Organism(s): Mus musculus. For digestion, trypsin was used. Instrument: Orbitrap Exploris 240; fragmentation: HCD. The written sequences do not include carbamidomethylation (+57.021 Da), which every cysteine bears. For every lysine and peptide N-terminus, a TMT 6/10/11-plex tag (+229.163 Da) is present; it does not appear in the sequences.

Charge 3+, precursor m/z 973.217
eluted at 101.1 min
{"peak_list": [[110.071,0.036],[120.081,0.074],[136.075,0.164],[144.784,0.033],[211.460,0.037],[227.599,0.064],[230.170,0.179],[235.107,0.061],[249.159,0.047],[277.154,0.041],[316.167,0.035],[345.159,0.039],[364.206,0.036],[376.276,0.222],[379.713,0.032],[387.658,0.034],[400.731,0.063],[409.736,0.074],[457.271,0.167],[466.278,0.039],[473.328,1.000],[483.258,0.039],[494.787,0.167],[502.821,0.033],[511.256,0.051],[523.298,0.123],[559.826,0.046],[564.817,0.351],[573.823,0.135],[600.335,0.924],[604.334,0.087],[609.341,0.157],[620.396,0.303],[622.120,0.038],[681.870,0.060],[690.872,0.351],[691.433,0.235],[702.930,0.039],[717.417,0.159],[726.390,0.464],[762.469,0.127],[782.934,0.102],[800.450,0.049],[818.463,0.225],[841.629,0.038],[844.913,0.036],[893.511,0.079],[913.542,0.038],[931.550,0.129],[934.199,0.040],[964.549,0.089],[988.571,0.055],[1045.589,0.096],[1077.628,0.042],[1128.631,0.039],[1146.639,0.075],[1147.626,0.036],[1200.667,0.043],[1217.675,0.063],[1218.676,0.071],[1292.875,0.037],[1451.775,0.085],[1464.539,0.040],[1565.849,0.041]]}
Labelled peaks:
376.276	y1 +K
473.328	y2 +P
620.396	y3 +F
691.433	y4 +A
762.469	y5 +A
893.511	y6 +M
964.549	y7 +A
1077.628	y8 +L
604.334	b4
717.417	b5 +L
818.463	b6 +T
931.550	b7 +L
988.571	b8 +G
1045.589	b9 +G
1146.639	b10 +T
1217.675	b11 +A
1451.775	b13 +YA
800.450	b6-H2O
913.542	b7-H2O
1128.631	b10-H2O
235.107	int AY
249.159	int IY-CO
277.154	int IY
316.167	int MAL
345.159	int AMAA
511.256	int YAIY
120.081	imm F
136.075	imm Y
230.170	tag ion
1218.676	b11 isotope
Top hit: ATMALTLGGTAYAIYLLAMAAFPK [0.99]
Elemental formula: C131[13C]8H223N27[15N]2O34S2
Cleavages seen: 17 of 23
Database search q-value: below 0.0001
From protein: Cytochrome c oxidase subunit 7A2, mitochondrial (Cox7a2, P48771)
Location: 57-80
Species: Mus musculus
Order taken from the database: A1-A4, Y12-A13, I14-L16